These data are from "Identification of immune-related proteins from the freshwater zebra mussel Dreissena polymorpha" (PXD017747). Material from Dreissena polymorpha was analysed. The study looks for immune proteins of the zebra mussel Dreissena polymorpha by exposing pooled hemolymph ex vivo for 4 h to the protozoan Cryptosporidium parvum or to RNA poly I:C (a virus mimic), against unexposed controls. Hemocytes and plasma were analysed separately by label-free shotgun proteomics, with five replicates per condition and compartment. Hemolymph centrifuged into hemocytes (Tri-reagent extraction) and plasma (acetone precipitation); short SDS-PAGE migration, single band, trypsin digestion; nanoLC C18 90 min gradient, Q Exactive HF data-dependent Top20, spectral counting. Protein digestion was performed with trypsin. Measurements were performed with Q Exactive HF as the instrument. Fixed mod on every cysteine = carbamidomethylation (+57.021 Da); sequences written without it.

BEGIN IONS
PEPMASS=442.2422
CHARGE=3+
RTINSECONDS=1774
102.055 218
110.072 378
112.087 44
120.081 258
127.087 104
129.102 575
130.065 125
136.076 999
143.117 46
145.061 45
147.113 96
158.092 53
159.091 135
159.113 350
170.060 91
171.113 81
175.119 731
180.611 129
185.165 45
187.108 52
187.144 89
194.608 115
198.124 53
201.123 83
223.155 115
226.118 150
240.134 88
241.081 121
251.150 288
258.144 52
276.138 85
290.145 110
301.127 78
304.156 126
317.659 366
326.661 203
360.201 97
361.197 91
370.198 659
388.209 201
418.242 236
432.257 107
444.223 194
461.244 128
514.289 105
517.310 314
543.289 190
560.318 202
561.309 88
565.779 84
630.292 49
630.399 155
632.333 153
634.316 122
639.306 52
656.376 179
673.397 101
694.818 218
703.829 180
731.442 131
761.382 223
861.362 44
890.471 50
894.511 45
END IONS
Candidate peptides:
1. HLHYTLVK[Carbamyl]DR | 90%
Elemental formula: C59H93N19O16
Theoretical neutral mass: 1323.7048 Da
Bond coverage: 8 of 9
Residues whose order the peaks leave open: H1-L2
Peak labels: 110.072 -> immonium H, 112.087 -> immonium R-NH3, 136.076 -> immonium Y, 158.092 -> y1-NH3+, 175.119 -> y1+, 194.608 -> b3++, 223.155 -> a2+, 251.150 -> b2+, 276.138 -> b4++, 290.145 -> y2+, 301.127 -> int(HY), 317.659 -> b5-H2O++, 326.661 -> b5++, 370.198 -> b3-H2O+, 388.209 -> b3+, 444.223 -> y3-NH3+, 461.244 -> y3+, 543.289 -> y4-NH3+, 560.318 -> y4+, 634.316 -> b5-H2O+, 656.376 -> y5-NH3+, 673.397 -> y5+